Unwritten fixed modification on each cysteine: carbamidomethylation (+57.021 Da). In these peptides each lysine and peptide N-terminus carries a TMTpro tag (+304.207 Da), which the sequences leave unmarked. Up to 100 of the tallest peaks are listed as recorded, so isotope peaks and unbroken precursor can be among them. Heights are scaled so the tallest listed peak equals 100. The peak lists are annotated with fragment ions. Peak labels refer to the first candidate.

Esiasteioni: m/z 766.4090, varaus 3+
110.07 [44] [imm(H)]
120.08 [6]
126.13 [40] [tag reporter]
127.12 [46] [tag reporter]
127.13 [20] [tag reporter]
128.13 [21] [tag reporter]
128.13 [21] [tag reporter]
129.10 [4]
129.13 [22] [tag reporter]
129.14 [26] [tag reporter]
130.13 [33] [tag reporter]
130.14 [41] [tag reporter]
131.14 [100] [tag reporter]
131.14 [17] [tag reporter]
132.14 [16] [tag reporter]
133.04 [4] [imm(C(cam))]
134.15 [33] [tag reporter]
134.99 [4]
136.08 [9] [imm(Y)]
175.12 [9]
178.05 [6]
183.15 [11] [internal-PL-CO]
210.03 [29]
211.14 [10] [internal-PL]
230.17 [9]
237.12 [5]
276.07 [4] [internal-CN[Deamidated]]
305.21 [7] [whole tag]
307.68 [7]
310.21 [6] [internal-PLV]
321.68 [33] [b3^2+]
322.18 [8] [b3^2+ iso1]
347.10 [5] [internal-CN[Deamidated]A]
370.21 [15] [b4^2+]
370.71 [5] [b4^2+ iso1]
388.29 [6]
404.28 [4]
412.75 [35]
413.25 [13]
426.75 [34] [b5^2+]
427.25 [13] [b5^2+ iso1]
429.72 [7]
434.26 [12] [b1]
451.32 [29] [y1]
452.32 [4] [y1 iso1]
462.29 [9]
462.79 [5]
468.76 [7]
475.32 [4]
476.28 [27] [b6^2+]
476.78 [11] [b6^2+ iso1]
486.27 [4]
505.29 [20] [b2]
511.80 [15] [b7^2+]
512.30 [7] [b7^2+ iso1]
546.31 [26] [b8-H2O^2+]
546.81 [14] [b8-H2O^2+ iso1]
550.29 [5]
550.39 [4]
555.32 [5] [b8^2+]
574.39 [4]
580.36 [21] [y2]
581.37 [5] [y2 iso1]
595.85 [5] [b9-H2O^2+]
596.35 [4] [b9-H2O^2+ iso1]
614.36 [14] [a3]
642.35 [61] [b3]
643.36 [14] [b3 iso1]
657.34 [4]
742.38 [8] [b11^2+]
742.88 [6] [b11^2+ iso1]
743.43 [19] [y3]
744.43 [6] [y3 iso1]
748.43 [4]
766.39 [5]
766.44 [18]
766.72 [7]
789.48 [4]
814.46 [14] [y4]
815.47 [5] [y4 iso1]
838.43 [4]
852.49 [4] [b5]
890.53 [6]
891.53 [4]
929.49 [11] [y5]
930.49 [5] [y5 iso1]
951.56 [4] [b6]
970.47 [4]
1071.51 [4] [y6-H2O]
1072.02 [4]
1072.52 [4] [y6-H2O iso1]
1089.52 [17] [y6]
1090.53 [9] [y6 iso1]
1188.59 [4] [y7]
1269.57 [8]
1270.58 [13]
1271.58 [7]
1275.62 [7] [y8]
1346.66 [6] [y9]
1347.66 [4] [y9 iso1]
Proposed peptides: {"EAHPLVASVCN[Deamidated]AYEK": 0.99}
Modifications: deamidation on N11
Explained intensity: 80%
Backbone bonds with an ion: 14 of 14
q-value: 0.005
Taxon: Mus musculus
Measured neutral mass: 2296.205 Da

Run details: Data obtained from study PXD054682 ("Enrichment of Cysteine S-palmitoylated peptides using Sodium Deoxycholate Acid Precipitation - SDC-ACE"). The study's record names Acyrthosiphon pisum and Mus musculus. Sample conditions: material: tissue membrane protein fraction (pooled TMT mix of six tissues); tmt channels: kidney, heart, brain, liver, brown adipose tissue, white adipose tissue (2 replicates each), tissue mixture; extract: SDC-ACE enriched de-palmitoylated peptides; method: TMTpro labelling, high pH RP fractionation, Orbitrap Exploris 480, HCD; fraction: high pH fraction 04. The sample was digested using trypsin. Fragmentation = HCD.